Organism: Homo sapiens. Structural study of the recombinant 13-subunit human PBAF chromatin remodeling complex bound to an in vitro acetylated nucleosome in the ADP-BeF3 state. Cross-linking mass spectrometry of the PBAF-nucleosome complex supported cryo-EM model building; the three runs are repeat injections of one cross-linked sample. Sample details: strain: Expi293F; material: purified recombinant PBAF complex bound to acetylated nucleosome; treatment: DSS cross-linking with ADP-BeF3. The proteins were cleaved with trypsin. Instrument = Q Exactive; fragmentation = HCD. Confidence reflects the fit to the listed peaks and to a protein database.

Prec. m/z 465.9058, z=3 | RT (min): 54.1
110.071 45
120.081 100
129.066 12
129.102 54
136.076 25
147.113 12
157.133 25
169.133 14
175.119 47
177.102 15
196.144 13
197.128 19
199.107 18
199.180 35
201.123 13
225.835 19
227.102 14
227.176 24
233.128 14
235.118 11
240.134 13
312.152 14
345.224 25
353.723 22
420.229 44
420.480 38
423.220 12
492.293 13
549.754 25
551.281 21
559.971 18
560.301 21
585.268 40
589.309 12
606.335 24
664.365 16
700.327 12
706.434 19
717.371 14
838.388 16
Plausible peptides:
1) ILAPYTDFHYR, 90%
Modified residues: none; Precursor error: -1.9 ppm; Matched intensity: 38%; Cleavages seen: 4 of 10; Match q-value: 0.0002; Protein match: Rapamycin-insensitive companion of mTOR (RICTOR, Q6R327); Residues: 253-263; Protein's organism: Homo sapiens; Measured neutral mass: 1394.696 Da
Peak labels: 110.071 H immonium | 120.081 F immonium | 136.076 Y immonium | 175.119 y1 | 199.180 a2 | 227.176 b2 | 549.754 y8²⁺ | 585.268 y9²⁺ | 838.388 y6